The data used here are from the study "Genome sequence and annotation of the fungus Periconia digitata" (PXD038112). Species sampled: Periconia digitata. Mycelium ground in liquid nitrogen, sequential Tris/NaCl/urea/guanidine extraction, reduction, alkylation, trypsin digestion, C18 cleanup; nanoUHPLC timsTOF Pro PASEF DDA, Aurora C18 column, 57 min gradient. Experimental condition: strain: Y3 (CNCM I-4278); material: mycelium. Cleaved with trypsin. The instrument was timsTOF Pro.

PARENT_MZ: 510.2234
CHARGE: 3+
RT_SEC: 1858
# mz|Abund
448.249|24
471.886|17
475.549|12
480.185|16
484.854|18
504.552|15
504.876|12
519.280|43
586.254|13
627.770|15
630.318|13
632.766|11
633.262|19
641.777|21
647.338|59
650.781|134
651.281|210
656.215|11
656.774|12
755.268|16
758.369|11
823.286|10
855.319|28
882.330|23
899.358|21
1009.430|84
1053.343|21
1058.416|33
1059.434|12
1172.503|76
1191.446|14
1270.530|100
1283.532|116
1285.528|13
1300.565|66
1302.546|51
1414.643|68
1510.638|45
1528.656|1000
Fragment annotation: none made
Call: no reliable match
Measured neutral mass: 1527.648 Da